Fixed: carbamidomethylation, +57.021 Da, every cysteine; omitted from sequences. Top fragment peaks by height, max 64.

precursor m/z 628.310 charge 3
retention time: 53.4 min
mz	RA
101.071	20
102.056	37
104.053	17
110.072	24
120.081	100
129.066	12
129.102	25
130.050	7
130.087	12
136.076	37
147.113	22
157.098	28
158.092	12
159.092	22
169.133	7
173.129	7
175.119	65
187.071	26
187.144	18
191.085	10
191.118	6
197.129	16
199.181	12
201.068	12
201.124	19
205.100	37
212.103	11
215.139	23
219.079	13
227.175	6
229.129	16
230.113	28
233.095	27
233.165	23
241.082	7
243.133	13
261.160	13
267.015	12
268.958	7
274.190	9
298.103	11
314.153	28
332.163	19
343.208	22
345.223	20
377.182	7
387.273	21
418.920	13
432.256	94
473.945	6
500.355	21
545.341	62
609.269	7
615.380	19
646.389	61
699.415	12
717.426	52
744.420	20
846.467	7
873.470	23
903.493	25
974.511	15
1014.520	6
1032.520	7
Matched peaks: {"y_1 +R": 175.119, "y_3 +VA": 345.223, "y_4 +S": 432.256, "y_5 +L": 545.341, "y_6 +T": 646.389, "y_7 +A": 717.426, "y_8 +E": 846.467, "y_9 +G": 903.493, "y_10 +Q(deam)": 1032.520, "b_2 +TM": 233.095, "b_5 +TQF": 609.269, "y_1-NH3": 158.092, "y_2-NH3": 229.129, "y_7-H2O": 699.415, "y_10-H2O": 1014.520, "a_2": 205.100, "internal LS-CO": 173.129, "internal Q(deam)G": 187.071, "internal TL-CO": 187.144, "internal TL-H2O": 197.129, "internal LS": 201.124, "internal TQ-H2O": 212.103, "internal TL": 215.139, "internal TQ": 230.113, "internal FL-CO": 233.165, "internal LE": 243.133, "internal FL": 261.160, "internal TQF": 377.182, "imm. Q": 101.071, "imm. E": 102.056, "imm. M": 104.053, "imm. F": 120.081}
Leading candidate: TMTQFLEQ(deam)GEATLSVAR, 95%
Elemental formula: C80H131N21O29S | Matched intensity: 64% | Precursor neutral mass: 1881.908 Da | Residues the ladder does not order: T1-M2, T3-F5, L6-E7, V15-A16

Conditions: The analysed material came from Homo sapiens. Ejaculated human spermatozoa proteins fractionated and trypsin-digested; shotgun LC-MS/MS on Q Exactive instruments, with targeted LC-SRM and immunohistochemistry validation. Sample details: material: ejaculated spermatozoa. The digest was prepared with trypsin. Fragmentation was done with HCD.